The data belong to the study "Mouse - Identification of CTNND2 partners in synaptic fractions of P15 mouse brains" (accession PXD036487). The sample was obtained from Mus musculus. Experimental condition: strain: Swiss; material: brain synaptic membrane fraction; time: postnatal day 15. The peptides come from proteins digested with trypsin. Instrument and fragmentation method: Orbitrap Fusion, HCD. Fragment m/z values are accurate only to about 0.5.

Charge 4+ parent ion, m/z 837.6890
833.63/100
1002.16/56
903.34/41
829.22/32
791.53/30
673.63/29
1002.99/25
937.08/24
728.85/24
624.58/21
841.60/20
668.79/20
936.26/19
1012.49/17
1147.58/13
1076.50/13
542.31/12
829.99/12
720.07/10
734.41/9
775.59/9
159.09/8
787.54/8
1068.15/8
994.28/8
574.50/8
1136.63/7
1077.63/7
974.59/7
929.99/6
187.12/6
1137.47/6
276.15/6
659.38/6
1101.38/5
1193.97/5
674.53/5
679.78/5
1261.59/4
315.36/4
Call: SVQNLVGKPSHGVRVENSNPTANTEQTVKEK, 90%
Elemental formula: C140H235N45O50 | Calculated monoisotopic mass: 3346.7229 Da | Bond coverage: 10 of 30 | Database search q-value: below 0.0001 | Organism: Mus musculus | Neutral mass: 3346.727 Da | Residues whose order the peaks leave open: S1-V2, N4-L5, G7-K8, P9-N19, P20-A22, T24-K29
Peak identities: 276.15: y2 | 1076.50: y9 | 673.63: y12++ | 1261.59: y23++ | 841.60: y23+++ | 903.34: y25+++ | 187.12: b2 | 315.36: b3 | 542.31: b5 | 1002.16: b19++ | 1136.63: b22++ | 1193.97: b23++ | 1068.15: b30+++ | 159.09: a2 | 734.41: y20+++ or b21+++ | 1147.58: y10 or b11 | 1077.63: y9 iso1